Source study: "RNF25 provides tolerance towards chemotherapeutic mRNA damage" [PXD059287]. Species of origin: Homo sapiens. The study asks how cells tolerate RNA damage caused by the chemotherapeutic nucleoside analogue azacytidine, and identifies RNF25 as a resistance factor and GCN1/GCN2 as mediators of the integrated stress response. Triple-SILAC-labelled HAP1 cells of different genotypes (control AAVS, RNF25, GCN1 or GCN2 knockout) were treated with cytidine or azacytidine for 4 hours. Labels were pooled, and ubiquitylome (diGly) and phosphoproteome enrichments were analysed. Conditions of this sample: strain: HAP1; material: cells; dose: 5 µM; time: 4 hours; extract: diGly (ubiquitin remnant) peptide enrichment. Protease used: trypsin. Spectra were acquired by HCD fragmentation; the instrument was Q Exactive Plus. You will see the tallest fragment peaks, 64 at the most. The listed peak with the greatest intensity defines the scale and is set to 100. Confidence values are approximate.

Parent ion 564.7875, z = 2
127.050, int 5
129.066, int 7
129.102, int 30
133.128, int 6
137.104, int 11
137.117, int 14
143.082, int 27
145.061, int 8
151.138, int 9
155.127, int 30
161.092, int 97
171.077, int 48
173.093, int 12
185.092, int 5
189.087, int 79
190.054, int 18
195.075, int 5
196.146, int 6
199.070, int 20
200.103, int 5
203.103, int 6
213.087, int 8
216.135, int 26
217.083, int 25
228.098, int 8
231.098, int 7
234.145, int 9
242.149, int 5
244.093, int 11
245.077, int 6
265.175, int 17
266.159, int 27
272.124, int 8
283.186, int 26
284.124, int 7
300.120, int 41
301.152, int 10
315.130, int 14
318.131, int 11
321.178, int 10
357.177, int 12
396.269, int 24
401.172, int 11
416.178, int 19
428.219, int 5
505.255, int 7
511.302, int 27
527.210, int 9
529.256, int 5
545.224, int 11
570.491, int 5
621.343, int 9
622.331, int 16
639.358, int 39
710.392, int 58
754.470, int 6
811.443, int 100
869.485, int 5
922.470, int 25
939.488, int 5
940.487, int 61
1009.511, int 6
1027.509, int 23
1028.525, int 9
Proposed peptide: TSETAQDIQK[Label:13C(6)15N(2)]
Chance of being right: 0.99
Organism: Homo sapiens; Neutral mass: 1127.560 Da; Order taken from the database: none
What each peak is:
127.050, int 5 ?
129.066, int 7 ?
129.102, int 30 ?
133.128, int 6 ?
137.104, int 11 ?
137.117, int 14 y1-H2O
143.082, int 27 ?
145.061, int 8 ?
151.138, int 9 ?
155.127, int 30 y1
161.092, int 97 a2
171.077, int 48 b2-H2O
173.093, int 12 TA internal
185.092, int 5 ?
189.087, int 79 b2
190.054, int 18 ?
195.075, int 5 ?
196.146, int 6 ?
199.070, int 20 SE-H2O internal
200.103, int 5 AQ internal
203.103, int 6 ET-CO internal
213.087, int 8 ET-H2O internal
216.135, int 26 ?
217.083, int 25 SE internal
228.098, int 8 ?
231.098, int 7 ET internal
234.145, int 9 ?
242.149, int 5 IQ internal
244.093, int 11 QD internal
245.077, int 6 ?
265.175, int 17 y2-H2O
266.159, int 27 y2-NH3
272.124, int 8 ?
283.186, int 26 y2
284.124, int 7 ?
300.120, int 41 b3-H2O
301.152, int 10 TAQ internal
315.130, int 14 AQD internal
318.131, int 11 b3
321.178, int 10 ?
357.177, int 12 QDI internal
396.269, int 24 y3
401.172, int 11 b4-H2O
416.178, int 19 TAQD internal
428.219, int 5 ?
505.255, int 7 y9-H2O²⁺
511.302, int 27 y4
527.210, int 9 ?
529.256, int 5 ?
545.224, int 11 ?
570.491, int 5 ?
621.343, int 9 y5-H2O
622.331, int 16 y5-NH3
639.358, int 39 y5
710.392, int 58 y6
754.470, int 6 ?
811.443, int 100 y7
869.485, int 5 ?
922.470, int 25 y8-H2O
939.488, int 5 ?
940.487, int 61 y8
1009.511, int 6 y9-H2O
1027.509, int 23 y9
1028.525, int 9 ?